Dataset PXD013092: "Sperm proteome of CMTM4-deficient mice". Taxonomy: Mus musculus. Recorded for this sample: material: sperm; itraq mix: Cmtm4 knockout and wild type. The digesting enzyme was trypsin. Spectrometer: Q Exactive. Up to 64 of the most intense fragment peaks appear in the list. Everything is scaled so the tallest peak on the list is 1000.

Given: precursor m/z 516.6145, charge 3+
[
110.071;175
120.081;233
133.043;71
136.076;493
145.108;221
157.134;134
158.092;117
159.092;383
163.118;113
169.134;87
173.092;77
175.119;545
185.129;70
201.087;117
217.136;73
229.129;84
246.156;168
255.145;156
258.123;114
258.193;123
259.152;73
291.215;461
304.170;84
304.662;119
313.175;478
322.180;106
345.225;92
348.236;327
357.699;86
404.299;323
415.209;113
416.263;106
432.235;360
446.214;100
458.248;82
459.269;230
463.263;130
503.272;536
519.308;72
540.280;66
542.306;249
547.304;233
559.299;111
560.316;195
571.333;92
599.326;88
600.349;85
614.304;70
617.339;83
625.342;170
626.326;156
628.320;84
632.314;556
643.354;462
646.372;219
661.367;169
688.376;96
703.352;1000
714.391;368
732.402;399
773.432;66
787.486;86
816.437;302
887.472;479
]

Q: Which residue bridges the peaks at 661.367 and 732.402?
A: Delta = 71.035; match: alanine (A) (residue mass 71.037).

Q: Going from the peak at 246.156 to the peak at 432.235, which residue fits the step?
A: That is a gap of 186.079, so it matches tryptophan (W) (residue mass 186.079).

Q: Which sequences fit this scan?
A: (+144.10)-LSNTTAIAEAWAR
Conf.: 0.99

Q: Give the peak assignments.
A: 175.119 [y1], 246.156 [y2], 432.235 [y3], 503.272 [y4], 632.314 [y5], 703.352 [y6], 816.437 [y7], 887.472 [y8], 258.193 [b1], 345.225 [b2], 459.269 [b3], 560.316 [b4], 661.367 [b5], 732.402 [b6], 158.092 [y1-NH3], 229.129 [y2-NH3], 415.209 [y3-NH3], 614.304 [y5-H2O], 542.306 [b4-H2O], 643.354 [b5-H2O], 714.391 [b6-H2O], 157.134 [int. AI-CO], 173.092 [int. TA], 185.129 [int. AI], 201.087 [int. AE], 258.123 [int. AW], 159.092 [immonium W], 145.108 [cleaved tag]

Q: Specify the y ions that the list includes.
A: y1, y2, y3, y4, y5, y6, y7 and y8.